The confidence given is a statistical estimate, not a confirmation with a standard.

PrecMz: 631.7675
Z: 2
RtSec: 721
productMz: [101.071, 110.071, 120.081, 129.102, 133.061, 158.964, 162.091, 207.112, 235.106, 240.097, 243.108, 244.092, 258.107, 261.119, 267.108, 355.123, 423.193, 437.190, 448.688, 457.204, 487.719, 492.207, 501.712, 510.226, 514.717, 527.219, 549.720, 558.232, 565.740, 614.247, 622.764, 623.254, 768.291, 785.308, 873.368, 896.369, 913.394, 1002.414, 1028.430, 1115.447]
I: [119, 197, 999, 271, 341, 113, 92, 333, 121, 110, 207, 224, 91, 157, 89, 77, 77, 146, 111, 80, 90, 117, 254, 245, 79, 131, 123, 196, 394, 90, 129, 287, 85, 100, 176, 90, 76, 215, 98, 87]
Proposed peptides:
1) FSDKEEHEQN [confident]
Elemental formula: C52H75N15O22 | Calculated mass: 1261.5211 Da | Error: -0.5 ppm | Share of listed intensity explained: 82% | Bonds covered: 8 of 9 | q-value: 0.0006 | Protein's organism: Homo sapiens | Observed mass: 1261.520 Da | Residues the ladder does not order: none
Identified fragments:
mz,ion
133.061,y1+
261.119,y2+
527.219,y4+
785.308,y6+
913.394,y7+
457.204,y7++
1028.430,y8+
514.717,y8++
1115.447,y9+
558.232,y9++
235.106,b2+
873.368,b7+
437.190,b7++
1002.414,b8+
501.712,b8++
565.740,b9++
243.108,y2-H2O+
244.092,y2-NH3+
896.369,y7-NH3+
448.688,y7-NH3++
549.720,y9-NH3++
207.112,a2+
622.764,p-H2O++
623.254,p-NH3++
240.097,internal-EQ-H2O
258.107,internal-EQ
267.108,internal-EH
101.071,Q immonium
110.071,H immonium
120.081,F immonium

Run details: The biological material was derived from Homo sapiens. The study identifies PHF3 as a reader of the phosphorylated RNA polymerase II C-terminal domain and a regulator of transcription and mRNA stability. This dataset maps the PHF3 interactome: FLAG-tagged PHF3 was transiently expressed in HEK293T cells and immunoprecipitated with anti-FLAG beads, with empty-vector immunoprecipitations as controls, across several independent experiments. Sample conditions: strain: HEK293T; material: cells (anti-FLAG immunoprecipitate); time: 48 h after transfection. The proteins were cleaved with trypsin. Instrument used: Q Exactive. Fragmentation used: HCD.